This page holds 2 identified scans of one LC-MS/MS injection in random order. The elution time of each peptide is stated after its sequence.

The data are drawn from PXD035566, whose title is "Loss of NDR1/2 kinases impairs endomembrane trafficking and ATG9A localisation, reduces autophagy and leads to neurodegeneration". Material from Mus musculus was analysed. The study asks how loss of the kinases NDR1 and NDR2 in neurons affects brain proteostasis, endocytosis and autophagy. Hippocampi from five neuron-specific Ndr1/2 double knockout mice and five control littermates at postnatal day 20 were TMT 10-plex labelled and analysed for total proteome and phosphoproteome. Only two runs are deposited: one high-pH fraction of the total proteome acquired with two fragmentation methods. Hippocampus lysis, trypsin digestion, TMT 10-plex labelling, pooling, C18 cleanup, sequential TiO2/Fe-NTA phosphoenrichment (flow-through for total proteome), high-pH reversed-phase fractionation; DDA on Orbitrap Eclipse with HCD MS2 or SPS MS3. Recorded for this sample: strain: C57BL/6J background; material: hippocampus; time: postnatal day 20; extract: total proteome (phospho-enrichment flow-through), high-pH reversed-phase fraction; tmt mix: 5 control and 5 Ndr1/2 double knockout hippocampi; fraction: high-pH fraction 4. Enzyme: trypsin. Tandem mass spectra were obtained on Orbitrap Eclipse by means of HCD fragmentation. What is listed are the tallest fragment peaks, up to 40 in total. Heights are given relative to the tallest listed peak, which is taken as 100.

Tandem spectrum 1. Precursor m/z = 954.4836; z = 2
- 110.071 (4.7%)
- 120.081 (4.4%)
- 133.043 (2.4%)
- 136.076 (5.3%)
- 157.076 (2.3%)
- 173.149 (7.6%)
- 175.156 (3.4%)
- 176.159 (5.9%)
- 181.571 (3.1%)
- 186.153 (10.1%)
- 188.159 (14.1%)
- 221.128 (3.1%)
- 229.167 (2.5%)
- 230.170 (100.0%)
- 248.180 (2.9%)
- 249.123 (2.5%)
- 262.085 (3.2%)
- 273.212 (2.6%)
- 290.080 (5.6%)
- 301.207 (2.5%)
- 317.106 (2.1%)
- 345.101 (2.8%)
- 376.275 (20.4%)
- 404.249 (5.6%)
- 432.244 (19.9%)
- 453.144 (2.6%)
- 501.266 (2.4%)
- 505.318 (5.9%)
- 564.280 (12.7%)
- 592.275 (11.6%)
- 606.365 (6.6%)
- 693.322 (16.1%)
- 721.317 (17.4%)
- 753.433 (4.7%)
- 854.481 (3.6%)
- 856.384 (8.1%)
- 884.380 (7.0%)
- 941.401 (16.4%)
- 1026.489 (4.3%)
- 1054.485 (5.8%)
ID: [+229.1629]-W[+15.9949]C[+57.0215]EYGLTFTEK[+229.1629]
Match confidence: 90%
Fragment assignments: 120.081 (imm(F)), 133.043 (imm(C(cam))), 136.076 (imm(Y)), 221.128 (internal-TF-CO), 230.170 (intact tag), 249.123 (internal-TF), 262.085 (internal-C[+57.0215]E-CO), 290.080 (internal-C[+57.0215]E), 376.275 (y_1), 404.249 (a_1), 432.244 (b_1), 453.144 (internal-C[+57.0215]EY), 505.318 (y_2), 564.280 (a_2), 592.275 (b_2), 606.365 (y_3), 693.322 (a_3), 721.317 (b_3), 753.433 (y_4), 854.481 (y_5), 856.384 (a_4), 884.380 (b_4), 941.401 (b_5), 1026.489 (a_6), 1054.485 (b_6)
Elution time: 99.9 minutes

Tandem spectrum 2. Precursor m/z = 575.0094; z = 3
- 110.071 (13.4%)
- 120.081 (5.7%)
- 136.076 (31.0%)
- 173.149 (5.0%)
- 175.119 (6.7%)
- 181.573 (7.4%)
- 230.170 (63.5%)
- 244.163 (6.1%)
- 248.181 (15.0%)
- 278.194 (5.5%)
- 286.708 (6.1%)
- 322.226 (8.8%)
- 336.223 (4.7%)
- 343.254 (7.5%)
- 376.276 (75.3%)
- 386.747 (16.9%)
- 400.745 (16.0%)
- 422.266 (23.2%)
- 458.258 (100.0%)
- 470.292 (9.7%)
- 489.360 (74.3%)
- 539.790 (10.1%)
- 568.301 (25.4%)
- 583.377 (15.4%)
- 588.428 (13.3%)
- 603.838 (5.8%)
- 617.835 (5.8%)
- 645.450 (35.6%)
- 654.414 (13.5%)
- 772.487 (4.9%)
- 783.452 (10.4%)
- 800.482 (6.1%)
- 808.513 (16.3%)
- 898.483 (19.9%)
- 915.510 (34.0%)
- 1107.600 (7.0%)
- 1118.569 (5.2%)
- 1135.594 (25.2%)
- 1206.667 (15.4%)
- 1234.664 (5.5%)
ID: [+229.1629]-RTIAQ[+0.9840]DYGVLK[+229.1629]
Match confidence: 99%
Fragment assignments: 136.076 (imm(Y)), 230.170 (intact tag), 244.163 (b_2^2), 336.223 (b_4^2), 376.276 (y_1), 400.745 (b_5^2), 458.258 (b_6^2), 470.292 (b_2-NH3), 489.360 (y_2), 539.790 (b_7^2), 568.301 (b_8^2), 583.377 (b_3-NH3), 588.428 (y_3), 617.835 (b_9^2), 645.450 (y_4), 654.414 (b_4-NH3), 772.487 (a_5), 783.452 (b_5-NH3), 800.482 (b_5), 808.513 (y_5), 898.483 (b_6-NH3), 915.510 (b_6), 1107.600 (a_8), 1118.569 (b_8-NH3), 1135.594 (b_8), 1206.667 (a_9), 1234.664 (b_9)
Elution time: 72.4 minutes